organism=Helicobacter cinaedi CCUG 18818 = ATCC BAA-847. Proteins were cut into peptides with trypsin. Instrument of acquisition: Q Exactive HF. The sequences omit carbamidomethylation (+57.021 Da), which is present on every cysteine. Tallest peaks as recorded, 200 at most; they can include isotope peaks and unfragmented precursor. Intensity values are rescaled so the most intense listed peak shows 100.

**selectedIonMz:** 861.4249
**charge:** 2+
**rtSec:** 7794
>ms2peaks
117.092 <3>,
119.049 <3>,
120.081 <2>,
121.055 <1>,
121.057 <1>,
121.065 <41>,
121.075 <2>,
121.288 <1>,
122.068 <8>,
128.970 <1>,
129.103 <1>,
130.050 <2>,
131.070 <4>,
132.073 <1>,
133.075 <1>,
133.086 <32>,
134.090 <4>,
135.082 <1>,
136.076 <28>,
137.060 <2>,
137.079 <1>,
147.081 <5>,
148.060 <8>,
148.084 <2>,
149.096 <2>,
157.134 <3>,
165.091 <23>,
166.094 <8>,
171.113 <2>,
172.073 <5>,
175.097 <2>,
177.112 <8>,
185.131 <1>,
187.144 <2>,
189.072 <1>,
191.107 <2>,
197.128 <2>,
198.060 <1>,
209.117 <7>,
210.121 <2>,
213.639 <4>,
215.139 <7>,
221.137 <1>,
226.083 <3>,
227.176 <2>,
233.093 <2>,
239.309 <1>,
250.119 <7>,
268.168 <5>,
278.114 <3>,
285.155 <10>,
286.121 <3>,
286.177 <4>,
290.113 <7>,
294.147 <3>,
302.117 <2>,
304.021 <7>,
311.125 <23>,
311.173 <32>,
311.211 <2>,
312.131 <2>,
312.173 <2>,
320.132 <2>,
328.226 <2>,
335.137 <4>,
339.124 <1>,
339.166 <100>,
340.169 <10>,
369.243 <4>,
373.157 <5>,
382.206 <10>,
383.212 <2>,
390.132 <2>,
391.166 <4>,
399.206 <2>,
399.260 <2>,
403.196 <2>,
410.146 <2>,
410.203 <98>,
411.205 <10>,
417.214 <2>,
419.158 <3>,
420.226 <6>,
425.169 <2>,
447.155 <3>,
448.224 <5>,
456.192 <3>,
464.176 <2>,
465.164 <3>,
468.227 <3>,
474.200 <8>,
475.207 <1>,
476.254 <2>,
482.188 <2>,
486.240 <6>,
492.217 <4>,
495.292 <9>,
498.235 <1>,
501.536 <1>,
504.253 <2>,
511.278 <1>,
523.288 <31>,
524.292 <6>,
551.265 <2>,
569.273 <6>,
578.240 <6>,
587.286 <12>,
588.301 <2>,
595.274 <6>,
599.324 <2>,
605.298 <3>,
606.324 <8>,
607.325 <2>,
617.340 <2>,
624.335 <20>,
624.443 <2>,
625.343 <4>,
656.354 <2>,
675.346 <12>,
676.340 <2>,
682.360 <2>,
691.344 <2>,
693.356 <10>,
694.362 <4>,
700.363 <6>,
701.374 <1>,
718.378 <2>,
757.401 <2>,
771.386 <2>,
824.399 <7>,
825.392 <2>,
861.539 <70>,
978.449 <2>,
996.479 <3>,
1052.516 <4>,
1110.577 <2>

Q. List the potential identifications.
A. (-17.03)-QNLAITSMATILGNYE
Estimated confidence: 99%
Other contenders: none in contention

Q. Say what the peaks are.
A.
148.060: y1
311.125: y2
425.169: y3
482.188: y4
595.274: y5
226.083: b2
339.166: b3
410.203: b4
523.288: b5
624.335: b6
130.050: y1-H2O
464.176: y4-H2O
465.164: y4-NH3
578.240: y5-NH3
606.324: b6-H2O
693.356: b7-H2O
824.399: b8-H2O
825.392: b8-NH3
996.479: b10-H2O
311.173: a3
382.206: a4
495.292: a5
157.134: int. LA-CO
171.113: int. LG
172.073: int. GN
185.131: int. LA
187.144: int. IT-CO
197.128: int. IT-H2O
215.139: int. IT
227.176: int. IL
250.119: int. NY-CO
268.168: int. AIT-H2O
278.114: int. NY
285.155: int. LGN
286.177: int. AIT
328.226: int. TIL
335.137: int. GNY
391.166: int. TSMA
399.260: int. LAIT
417.214: int. MATI
136.076: imm. Y
137.079: imm. Y iso1
312.131: y2 iso1
312.173: a3 iso1
340.169: b3 iso1
383.212: a4 iso1
411.205: b4 iso1
524.292: b5 iso1
607.325: b6-H2O iso1
625.343: b6 iso1
694.362: b7-H2O iso1

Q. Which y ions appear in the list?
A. y1, y2, y3, y4 and y5.

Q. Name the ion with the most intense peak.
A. The ion b3 gives the peak at m/z 339.166; it corresponds to the first 3 residues (QNL), charge 1+.